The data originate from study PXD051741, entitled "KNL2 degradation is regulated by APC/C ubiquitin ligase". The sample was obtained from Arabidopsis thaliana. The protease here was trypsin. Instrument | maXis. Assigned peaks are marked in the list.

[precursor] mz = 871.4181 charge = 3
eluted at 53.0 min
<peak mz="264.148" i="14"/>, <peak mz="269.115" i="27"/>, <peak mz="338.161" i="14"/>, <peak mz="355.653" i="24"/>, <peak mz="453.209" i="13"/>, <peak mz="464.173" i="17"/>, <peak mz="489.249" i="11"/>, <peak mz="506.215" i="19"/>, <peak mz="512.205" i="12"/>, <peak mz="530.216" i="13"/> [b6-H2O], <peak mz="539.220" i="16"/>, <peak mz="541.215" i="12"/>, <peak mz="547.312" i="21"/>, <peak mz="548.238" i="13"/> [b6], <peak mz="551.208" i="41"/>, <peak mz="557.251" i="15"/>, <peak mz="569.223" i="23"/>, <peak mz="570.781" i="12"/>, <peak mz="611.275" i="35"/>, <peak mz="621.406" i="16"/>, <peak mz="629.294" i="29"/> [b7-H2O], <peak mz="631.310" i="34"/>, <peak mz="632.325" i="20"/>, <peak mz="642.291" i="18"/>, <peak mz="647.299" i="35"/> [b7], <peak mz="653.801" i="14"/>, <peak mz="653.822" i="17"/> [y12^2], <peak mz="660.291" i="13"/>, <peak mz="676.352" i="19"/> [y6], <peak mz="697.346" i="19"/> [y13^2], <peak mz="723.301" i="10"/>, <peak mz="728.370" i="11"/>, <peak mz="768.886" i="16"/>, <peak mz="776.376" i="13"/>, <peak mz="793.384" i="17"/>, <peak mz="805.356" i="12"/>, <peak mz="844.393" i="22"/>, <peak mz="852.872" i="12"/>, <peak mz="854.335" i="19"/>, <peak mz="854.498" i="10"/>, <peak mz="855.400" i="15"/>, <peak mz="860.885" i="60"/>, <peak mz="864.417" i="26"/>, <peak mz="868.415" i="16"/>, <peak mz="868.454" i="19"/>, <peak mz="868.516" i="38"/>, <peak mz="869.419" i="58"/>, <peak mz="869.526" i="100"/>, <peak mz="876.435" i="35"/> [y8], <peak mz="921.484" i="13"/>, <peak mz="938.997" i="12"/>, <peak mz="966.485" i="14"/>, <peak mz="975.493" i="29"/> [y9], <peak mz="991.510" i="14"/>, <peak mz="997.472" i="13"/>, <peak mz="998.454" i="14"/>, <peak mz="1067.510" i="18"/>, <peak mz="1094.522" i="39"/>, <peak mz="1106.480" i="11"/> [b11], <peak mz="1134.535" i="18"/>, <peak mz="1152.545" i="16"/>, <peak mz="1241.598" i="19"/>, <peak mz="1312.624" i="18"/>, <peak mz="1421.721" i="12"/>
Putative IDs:
* SSSQGTVPM[Oxidation]SQISPSFVAESVDEVK (90%)
Calculated monoisotopic mass: 2611.2323 Da
Precursor mass error: +0.1 ppm
Intensity explained: 16%
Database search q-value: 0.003